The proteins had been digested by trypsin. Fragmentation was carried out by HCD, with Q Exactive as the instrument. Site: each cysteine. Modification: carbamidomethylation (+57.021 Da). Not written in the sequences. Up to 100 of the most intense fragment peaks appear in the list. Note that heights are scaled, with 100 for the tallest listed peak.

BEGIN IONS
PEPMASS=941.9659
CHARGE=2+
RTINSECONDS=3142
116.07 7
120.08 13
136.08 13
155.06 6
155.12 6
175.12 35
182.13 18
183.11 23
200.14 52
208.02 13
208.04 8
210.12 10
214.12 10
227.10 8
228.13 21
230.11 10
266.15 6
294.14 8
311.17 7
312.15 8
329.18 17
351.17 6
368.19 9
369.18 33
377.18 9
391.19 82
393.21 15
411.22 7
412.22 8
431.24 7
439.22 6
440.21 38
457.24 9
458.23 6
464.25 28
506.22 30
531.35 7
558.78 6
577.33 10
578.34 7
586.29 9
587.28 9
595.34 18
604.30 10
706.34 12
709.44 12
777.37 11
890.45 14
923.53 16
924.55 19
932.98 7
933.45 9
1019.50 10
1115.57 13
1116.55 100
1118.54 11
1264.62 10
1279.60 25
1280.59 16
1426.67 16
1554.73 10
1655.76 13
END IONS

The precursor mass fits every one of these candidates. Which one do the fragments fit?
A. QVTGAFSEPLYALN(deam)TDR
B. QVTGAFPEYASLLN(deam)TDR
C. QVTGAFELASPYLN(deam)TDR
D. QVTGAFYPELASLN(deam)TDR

D, which is QVTGAFYPELASLN(deam)TDR.

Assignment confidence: almost certain
Peak assignments: 120.08 = immonium F; 136.08 = immonium Y; 175.12 = y1; 200.14 = a2; 210.12 = b2-H2O; 227.10 = int PE; 228.13 = b2; 230.11 = int TGA; 311.17 = b3-H2O; 312.15 = b3-NH3; 329.18 = b3; 368.19 = b4-H2O; 369.18 = b4-NH3; 377.18 = int TGAF; 391.19 = y3; 411.22 = int PELA; 439.22 = b5-H2O; 440.21 = b5-NH3; 457.24 = b5; 506.22 = y4; 558.78 = y10++; 586.29 = b6-H2O; 587.28 = b6-NH3; 604.30 = b6; 706.34 = y6; 777.37 = y7; 890.45 = y8; 933.45 = parent-NH3++; 1019.50 = y9; 1116.55 = y10; 1264.62 = b12; 1279.60 = y11; 1426.67 = y12; 1554.73 = y14